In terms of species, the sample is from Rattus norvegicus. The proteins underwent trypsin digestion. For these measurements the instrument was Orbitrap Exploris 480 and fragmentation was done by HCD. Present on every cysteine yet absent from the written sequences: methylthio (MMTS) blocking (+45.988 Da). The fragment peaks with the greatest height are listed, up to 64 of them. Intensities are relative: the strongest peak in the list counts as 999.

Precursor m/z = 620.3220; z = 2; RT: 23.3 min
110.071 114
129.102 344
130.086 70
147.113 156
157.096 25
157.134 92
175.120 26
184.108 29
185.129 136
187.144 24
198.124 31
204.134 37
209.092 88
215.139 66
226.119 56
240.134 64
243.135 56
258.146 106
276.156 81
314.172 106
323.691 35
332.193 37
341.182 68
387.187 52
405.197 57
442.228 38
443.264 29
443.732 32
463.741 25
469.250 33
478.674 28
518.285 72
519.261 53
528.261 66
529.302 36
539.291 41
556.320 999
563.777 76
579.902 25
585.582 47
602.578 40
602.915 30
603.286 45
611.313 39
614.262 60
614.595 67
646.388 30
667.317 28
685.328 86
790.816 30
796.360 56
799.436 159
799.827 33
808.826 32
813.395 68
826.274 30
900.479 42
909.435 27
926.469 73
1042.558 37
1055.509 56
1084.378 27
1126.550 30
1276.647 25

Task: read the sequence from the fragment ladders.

At charge 2+, a precursor m/z of 620.3220 gives a neutral mass of 1238.629 Da.

y ladder as read from the C-terminus, with water plus a proton (19.018) as the base:
y1 147.113: +128.095 = K
y2 204.134: +57.021 = G
y3 332.193: +128.059 = Q
y4 469.250: +137.057 = H
y6 685.328: +216.078 = possibly D + T, or E + S
y7 813.395: +128.067 = Q
y8 926.469: +113.074 = L/I
y9 1055.509: +129.040 = E
y10 1126.550: +71.041 = A
What remains between the final y ion and the whole peptide (MH+)? 113.09 = L/I

Starting from a proton (1.007), the b series reads from the N-terminus:
b2 185.129: +184.122 = possibly A + L/I
b3 314.172: +129.043 = E

These singly charged ions give only part of the sequence: LAELQ{216.078}HQGK. Any L could be I.

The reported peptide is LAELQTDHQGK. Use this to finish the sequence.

TD accounts for the 216.078 gap (calc. 216.075).
The whole peptide comes to 1238.626 Da, against 1238.629 measured.

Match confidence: 99%
Annotated peaks: 110.07 is immonium H | 129.10 is y1-H2O | 130.09 is y1-NH3 | 147.11 is y1 | 157.13 is a2 | 185.13 is b2 | 204.13 is y2 | 314.17 is b3 | 332.19 is y3 | 442.23 is AELQ internal | 463.74 is y8 2+ | 469.25 is y4 | 519.26 is y9-H2O 2+ | 528.26 is y9 2+ | 563.78 is y10 2+ | 611.31 is parent-H2O 2+ | 667.32 is y6-H2O | 685.33 is y6 | 796.36 is y7-NH3 | 813.40 is y7 | 909.44 is y8-NH3 | 926.47 is y8 | 1055.51 is y9 | 1126.55 is y10